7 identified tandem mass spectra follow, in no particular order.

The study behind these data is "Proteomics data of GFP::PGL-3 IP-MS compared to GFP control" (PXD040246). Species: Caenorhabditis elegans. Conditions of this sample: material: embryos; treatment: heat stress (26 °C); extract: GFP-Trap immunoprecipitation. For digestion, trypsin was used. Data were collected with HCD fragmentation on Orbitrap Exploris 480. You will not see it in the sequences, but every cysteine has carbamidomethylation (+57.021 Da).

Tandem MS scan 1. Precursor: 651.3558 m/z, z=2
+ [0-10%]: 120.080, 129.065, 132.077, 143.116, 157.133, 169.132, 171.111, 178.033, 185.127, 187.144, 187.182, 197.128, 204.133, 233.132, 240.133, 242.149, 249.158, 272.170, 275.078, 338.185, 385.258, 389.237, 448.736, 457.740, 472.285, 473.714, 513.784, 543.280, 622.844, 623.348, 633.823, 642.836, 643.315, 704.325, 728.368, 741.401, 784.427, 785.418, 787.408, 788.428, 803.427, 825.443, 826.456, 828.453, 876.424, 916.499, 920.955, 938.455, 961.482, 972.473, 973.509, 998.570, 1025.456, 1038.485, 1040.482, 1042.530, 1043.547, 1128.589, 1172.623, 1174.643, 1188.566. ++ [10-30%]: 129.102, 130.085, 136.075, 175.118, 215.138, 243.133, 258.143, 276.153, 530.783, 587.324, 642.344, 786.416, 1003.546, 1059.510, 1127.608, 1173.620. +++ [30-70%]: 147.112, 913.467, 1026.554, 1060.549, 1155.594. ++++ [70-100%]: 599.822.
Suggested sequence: GALGSIREEIEK
Confidence in the match: secure, 99%
Mods: none; Bond coverage: 10 of 11; Neutral mass: 1300.697 Da
Identified fragments:
  129.065 b2
  129.102 y1-H2O
  130.085 y1-NH3
  143.116 internal LG-CO
  147.112 y1
  157.133 internal AL-CO
  171.111 internal LG
  185.127 internal AL
  215.138 internal EI-CO
  242.149 b3
  243.133 internal EI
  258.143 y2-H2O
  276.153 y2
  389.237 y3
  513.784 b10++
  530.783 y9++
  587.324 y10++
  622.844 y11++
  642.344 precursor-H2O++
  642.836 precursor-NH3++
  784.427 b8
  785.418 y6-H2O
  803.427 y6
  913.467 b9
  916.499 y7
  1003.546 y8
  1026.554 b10
  1060.549 y9
  1155.594 b11

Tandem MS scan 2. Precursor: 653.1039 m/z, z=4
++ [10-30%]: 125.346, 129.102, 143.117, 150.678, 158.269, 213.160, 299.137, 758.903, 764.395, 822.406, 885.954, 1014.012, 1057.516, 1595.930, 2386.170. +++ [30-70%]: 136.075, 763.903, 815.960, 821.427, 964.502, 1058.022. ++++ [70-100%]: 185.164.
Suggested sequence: VIGLLSGSLQDPEAHKPSYESLIR
Confidence in the match: probable, 90%
Mods: none; Bond coverage: 6 of 23; Taxon: Caenorhabditis elegans; Neutral mass: 2608.386 Da
Identified fragments:
  136.075 Y immonium
  185.164 a2
  213.160 b2
  763.903 y13++
  821.427 y14++
  964.502 y8
  1014.012 y18++
  1057.516 y19++
  1058.022 y19++ M+1

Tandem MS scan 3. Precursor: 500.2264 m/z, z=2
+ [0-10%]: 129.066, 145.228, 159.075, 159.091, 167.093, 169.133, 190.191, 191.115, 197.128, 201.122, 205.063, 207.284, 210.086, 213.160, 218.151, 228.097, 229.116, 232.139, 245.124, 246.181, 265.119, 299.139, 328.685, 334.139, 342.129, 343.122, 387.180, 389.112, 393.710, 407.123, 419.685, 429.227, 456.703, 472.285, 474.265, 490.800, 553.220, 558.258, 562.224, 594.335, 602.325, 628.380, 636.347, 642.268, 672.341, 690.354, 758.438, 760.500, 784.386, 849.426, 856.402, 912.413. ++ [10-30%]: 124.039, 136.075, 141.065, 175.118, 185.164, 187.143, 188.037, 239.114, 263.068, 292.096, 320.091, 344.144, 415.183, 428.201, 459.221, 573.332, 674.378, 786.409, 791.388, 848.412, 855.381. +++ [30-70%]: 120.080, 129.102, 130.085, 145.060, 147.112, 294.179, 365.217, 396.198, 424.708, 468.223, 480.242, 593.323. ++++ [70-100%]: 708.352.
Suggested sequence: SGM[Oxidation]DLDAFK
Confidence in the match: secure, 99%
Mods: oxidation on M3; Bond coverage: 8 of 8; Taxon: Caenorhabditis elegans; Neutral mass: 998.438 Da
Identified fragments:
  120.080 F immonium
  129.102 y1-H2O
  130.085 y1-NH3
  145.060 b2
  147.112 y1
  201.122 internal DL-CO
  205.063 internal GM[Oxidation]
  228.097 b3-CH4SO
  229.116 internal DL
  263.068 internal M[Oxidation]D
  292.096 b3
  294.179 y2
  320.091 internal GM[Oxidation]D
  334.139 internal DAF
  343.122 b4-CH4SO
  344.144 internal DLD
  365.217 y3
  389.112 b4-H2O
  396.198 y7-CH4SO++
  407.123 b4
  415.183 internal DLDA
  419.685 y7-NH3++
  424.708 y8-CH4SO++
  428.201 y7++
  456.703 y8++
  468.223 precursor-CH4SO++
  480.242 y4
  593.323 y5
  642.268 b7-CH4SO
  690.354 y6-H2O
  708.352 y6
  791.388 y7-CH4SO
  848.412 y8-CH4SO
  855.381 y7
  912.413 y8

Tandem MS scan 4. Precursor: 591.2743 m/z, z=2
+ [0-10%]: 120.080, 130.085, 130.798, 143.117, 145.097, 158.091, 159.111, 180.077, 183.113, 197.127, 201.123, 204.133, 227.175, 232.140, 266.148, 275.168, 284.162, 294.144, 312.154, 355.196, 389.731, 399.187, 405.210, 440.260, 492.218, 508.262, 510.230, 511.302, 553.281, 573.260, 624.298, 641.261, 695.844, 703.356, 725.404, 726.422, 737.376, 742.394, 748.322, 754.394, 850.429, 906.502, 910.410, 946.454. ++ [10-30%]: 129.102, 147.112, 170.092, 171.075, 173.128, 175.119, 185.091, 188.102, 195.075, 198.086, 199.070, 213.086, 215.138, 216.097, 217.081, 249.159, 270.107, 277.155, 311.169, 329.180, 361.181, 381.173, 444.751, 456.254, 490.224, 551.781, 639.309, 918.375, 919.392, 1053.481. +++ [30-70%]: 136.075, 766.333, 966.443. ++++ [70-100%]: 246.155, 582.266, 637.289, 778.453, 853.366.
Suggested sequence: QSLSEFEDAR
Confidence in the match: secure, 99%
Mods: none; Bond coverage: 9 of 9; Taxon: Caenorhabditis elegans; Neutral mass: 1180.534 Da
Identified fragments:
  120.080 F immonium
  158.091 y1-NH3
  173.128 internal SL-CO
  175.119 y1
  183.113 internal SL-H2O
  188.102 a2
  198.086 b2-H2O
  199.070 b2-NH3
  201.123 internal SL
  216.097 b2
  217.081 internal SE
  246.155 y2
  311.169 b3-H2O
  312.154 b3-NH3
  329.180 b3
  361.181 y3
  399.187 b4-NH3
  490.224 y4
  582.266 precursor-H2O++
  637.289 y5
  748.322 y6-H2O
  766.333 y6
  853.366 y7
  918.375 b8-H2O
  966.443 y8
  1053.481 y9

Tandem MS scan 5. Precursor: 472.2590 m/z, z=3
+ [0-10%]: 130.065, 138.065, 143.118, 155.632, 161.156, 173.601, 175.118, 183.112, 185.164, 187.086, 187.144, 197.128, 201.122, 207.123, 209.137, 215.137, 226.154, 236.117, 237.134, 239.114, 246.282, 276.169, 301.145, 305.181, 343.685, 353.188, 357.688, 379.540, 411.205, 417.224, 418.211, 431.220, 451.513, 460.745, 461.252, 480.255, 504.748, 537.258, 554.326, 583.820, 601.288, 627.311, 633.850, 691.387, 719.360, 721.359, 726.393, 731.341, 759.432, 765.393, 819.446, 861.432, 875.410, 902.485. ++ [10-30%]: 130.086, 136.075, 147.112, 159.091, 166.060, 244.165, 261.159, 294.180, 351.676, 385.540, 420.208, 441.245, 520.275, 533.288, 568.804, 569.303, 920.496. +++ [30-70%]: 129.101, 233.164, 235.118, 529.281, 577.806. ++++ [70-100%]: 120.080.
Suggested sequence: LFPHTQHLFFK
Confidence in the match: secure, 99%
Mods: none; Bond coverage: 9 of 10; Taxon: Caenorhabditis elegans; Neutral mass: 1413.755 Da
Identified fragments:
  120.080 F immonium
  129.101 y1-H2O
  130.086 y1-NH3
  147.112 y1
  207.123 internal PH-CO
  233.164 a2
  235.118 internal PH
  239.114 internal HT
  261.159 b2
  276.169 y2-H2O
  294.180 y2
  353.188 y8+++
  385.540 y9+++
  431.220 b7++
  441.245 y3
  480.255 internal TQHL
  520.275 y8-H2O++
  529.281 y8++
  554.326 y4
  568.804 y9-H2O++
  569.303 y9-H2O++ M+1
  577.806 y9++
  691.387 y5
  819.446 y6
  861.432 b7
  902.485 y7-H2O
  920.496 y7

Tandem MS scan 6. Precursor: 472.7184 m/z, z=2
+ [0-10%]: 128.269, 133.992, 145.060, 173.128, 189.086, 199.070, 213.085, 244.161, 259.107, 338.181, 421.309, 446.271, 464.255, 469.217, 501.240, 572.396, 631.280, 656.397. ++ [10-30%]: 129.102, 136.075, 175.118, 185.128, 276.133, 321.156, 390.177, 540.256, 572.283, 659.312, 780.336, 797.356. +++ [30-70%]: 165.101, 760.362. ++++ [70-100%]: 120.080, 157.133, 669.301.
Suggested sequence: FQEAMYR
Confidence in the match: secure, 99%
Mods: none; Bond coverage: 6 of 6; Taxon: Caenorhabditis elegans; Neutral mass: 943.422 Da
Identified fragments:
  120.080 F immonium
  136.075 Y immonium
  175.118 y1
  259.107 b2-NH3
  276.133 b2
  321.156 y2-NH3
  338.181 y2
  390.177 y6-H2O++
  469.217 y3
  540.256 y4
  669.301 y5
  780.336 y6-NH3
  797.356 y6

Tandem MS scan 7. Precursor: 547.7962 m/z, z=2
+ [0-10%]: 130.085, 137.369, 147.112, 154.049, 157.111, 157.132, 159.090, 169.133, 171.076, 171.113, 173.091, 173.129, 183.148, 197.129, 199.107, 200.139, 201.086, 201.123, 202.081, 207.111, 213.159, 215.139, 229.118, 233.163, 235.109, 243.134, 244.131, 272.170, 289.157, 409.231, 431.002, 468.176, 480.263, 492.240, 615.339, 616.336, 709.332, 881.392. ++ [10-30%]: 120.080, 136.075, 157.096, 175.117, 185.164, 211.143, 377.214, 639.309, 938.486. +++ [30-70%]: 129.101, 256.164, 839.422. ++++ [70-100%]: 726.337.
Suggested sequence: GVVISFDTTR
Confidence in the match: secure, 99%
Mods: none; Bond coverage: 7 of 9; Taxon: Caenorhabditis elegans; Neutral mass: 1093.578 Da
Identified fragments:
  120.080 F immonium
  129.101 a2
  157.096 b2
  173.129 internal IS-CO
  175.117 y1
  185.164 internal VI-CO
  201.123 internal IS
  213.159 internal VI
  256.164 b3
  377.214 y3
  492.240 y4
  639.309 y5
  726.337 y6
  839.422 y7
  938.486 y8